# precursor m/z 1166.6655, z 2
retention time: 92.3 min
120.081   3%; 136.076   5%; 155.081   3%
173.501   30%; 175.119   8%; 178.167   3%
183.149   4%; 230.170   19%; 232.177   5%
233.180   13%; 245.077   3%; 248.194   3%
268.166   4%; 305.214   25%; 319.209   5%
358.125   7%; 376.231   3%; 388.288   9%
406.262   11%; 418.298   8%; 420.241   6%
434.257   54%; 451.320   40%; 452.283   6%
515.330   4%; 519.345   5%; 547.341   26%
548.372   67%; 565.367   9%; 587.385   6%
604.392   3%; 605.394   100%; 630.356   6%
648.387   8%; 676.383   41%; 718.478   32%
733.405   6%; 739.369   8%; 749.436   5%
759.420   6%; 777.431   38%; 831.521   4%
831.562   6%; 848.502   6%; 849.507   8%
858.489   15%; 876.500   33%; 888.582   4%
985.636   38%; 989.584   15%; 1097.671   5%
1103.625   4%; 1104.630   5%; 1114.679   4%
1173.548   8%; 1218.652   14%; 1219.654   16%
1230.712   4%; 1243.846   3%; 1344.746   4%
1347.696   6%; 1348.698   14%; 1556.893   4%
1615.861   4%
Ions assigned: 451.32 [y1]; 548.37 [y2]; 605.39 [y3]; 718.48 [y4]; 831.56 [y5]; 888.58 [y6]; 985.64 [y7]; 1114.68 [y8]; 434.26 [b1]; 547.34 [b2]; 676.38 [b3]; 777.43 [b4]; 876.50 [b5]; 989.58 [b6]; 1103.63 [b7]; 1218.65 [b8]; 1347.70 [b9]; 587.39 [y3-H2O]; 759.42 [b4-H2O]; 858.49 [b5-H2O]; 406.26 [a1]; 519.35 [a2]; 648.39 [a3]; 749.44 [a4]; 848.50 [a5]; 155.08 [internal PG]; 245.08 [internal DE]; 268.17 [internal PGL]; 305.21 [tag ion]; 1104.63 [b7 isotope]; 1219.65 [b8 isotope]
Suggested sequence: [TMTpro]-ELETVLNDEPGLLGPK[TMTpro] (very high)
Modifications: a TMTpro tag on the N-terminus and a TMTpro tag on K16 | Chemical formula: C92[13C]14H176N20[15N]4O33 | Calculated monoisotopic mass: 2331.3183 Da | Precursor error: -0.8 ppm | Share of listed intensity explained: 73% | Cleavages seen: 15 of 15 | Protein match: NCK associated protein 1 like (Nckap1l, A0ABK0L3V1) | Location: 350-365 | Order not shown by the fragments: none

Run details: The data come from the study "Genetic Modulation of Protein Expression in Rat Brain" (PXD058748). Taxon: Rattus norvegicus. Recorded for this sample: material: whole brain. Protein digestion was performed with trypsin. MS2 spectra: HCD, acquired on Orbitrap Fusion.